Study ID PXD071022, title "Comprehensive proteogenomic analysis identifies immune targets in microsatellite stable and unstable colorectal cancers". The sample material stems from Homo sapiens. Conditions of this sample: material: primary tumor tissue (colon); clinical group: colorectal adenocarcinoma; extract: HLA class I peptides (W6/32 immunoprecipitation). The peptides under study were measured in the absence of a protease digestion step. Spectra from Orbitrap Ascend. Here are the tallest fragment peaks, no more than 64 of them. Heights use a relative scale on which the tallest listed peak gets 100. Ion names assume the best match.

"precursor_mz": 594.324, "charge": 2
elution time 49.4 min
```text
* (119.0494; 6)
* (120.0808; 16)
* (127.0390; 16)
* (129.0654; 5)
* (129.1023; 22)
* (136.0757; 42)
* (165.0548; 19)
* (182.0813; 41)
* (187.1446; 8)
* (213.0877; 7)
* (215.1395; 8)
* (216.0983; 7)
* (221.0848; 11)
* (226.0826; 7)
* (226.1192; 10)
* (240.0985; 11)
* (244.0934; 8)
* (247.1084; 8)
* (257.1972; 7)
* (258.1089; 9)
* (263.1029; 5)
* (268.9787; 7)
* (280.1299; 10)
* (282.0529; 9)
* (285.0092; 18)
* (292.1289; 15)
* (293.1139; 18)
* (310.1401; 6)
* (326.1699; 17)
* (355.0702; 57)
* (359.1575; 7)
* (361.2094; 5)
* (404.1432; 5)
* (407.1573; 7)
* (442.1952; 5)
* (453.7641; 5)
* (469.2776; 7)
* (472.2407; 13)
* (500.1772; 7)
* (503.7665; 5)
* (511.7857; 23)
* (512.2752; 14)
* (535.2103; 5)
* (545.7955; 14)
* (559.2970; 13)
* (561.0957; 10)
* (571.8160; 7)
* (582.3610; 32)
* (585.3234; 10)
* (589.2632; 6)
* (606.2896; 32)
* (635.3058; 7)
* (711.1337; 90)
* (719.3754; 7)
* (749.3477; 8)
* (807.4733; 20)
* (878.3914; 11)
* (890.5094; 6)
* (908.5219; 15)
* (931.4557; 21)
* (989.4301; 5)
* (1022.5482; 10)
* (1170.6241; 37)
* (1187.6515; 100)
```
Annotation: 120.08 (Imm-F); 257.20 (b2); 263.10 (y2-17); 280.13 (y2); 326.17 (PDL internal); 469.28 (b4); 511.79 (b9^2+); 582.36 (b5); 585.32 (prec-18^2+); 589.26 (y5-17); 606.29 (y5); 719.38 (y6); 807.47 (b7); 890.51 (b8-18); 908.52 (b8); 931.46 (y8); 1187.65 (prec)
Likeliest peptide: KKPDLPQTNF (99%)
Modified residues: none | Formula: C54H86N14O16 | Calculated monoisotopic mass: 1186.6346 Da | Cleavages seen: 6 of 9 | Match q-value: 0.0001
Likely also present: LTEQYNEQY, charge 2, m/z 594.26; its peaks: 182.08 (y1); 215.14 (b2); 310.14 (y2); 472.24 (b4); 635.31 (b5); 749.35 (b6); 878.39 (b7)